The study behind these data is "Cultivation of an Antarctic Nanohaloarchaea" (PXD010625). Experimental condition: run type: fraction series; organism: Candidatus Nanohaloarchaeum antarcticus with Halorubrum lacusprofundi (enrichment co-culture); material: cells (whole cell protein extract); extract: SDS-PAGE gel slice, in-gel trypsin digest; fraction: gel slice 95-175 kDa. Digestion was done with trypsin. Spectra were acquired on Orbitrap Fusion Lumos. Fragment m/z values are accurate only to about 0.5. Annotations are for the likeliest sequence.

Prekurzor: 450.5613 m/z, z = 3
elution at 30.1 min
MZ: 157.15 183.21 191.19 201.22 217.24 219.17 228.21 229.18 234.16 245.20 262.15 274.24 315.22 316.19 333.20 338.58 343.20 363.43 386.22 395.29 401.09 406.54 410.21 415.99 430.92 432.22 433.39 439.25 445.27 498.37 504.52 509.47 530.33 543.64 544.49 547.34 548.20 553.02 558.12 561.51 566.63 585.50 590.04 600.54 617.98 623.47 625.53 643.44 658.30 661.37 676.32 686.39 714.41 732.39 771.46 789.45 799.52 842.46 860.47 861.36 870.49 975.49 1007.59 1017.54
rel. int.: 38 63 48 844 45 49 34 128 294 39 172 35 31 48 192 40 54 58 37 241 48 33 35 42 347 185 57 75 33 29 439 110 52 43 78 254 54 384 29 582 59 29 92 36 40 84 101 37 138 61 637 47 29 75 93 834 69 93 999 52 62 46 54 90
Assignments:
* 432.22 = y3+
* 547.34 = y4+
* 274.24 = y4++
* 676.32 = y5+
* 789.45 = y6+
* 395.29 = y6++
* 860.47 = y7+
* 430.92 = y7++
* 1007.59 = y8+
* 504.52 = y8++
* 561.51 = y9++
* 617.98 = y10++
* 229.18 = b2+
* 343.20 = b3+
* 530.33 = y4-NH3+
* 771.46 = y6-H2O+
* 842.46 = y7-H2O+
* 201.22 = a2+
* 315.22 = a3+
* 433.39 = y3+ isotope
* 548.20 = y4+ isotope
* 861.36 = y7+ isotope
Leading candidate: DLNFALEDREK
Confidence: secure
Modifications: none | Error: -0.2 ppm | Explained intensity: 66% | Bond coverage: 8 of 10 | Measured neutral mass: 1348.662 Da | Residues the ladder does not order: R9-K11